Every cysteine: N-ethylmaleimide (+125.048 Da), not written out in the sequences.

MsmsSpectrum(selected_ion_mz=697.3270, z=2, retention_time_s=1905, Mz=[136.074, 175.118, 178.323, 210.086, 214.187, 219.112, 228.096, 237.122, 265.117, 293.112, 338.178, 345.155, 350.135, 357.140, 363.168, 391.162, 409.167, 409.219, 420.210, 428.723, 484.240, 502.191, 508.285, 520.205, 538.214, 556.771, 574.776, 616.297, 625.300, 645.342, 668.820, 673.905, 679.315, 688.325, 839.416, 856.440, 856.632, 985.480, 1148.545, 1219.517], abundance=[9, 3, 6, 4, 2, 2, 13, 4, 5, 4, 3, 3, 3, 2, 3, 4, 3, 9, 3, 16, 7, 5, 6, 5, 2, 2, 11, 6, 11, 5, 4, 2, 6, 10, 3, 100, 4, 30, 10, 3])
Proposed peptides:
1. GSTYEPNHVAYR [firm, 99%]
Modifications: none
Mass error: -2.0 ppm
Explained intensity: 87%
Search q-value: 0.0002
Fragment ions:
175.118  y1
338.178  y2
409.219  y3
508.285  y4
645.342  y5
856.440  y7
428.723  y7(2+)
985.480  y8
1148.545  y9
574.776  y9(2+)
625.300  y10(2+)
668.820  y11(2+)
409.167  b4
538.214  b5
1219.517  b11
839.416  y7-NH3
420.210  y7-NH3(2+)
484.240  y8-H2O(2+)
616.297  y10-H2O(2+)
228.096  b3-H2O
391.162  b4-H2O
520.205  b5-H2O
688.325  parent-H2O(2+)
237.122  TY-CO internal
265.117  TY internal
293.112  YE internal
136.074  imm. Y

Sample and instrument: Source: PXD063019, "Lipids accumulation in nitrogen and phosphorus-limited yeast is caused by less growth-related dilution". The study's record names Yarrowia lipolytica and Rhodotorula toruloides. Sample details: strain: IFO0880; material: cells; method: label-free data-dependent acquisition, Orbitrap Fusion Lumos. The peptides come from proteins digested with trypsin. Dissociation method: HCD.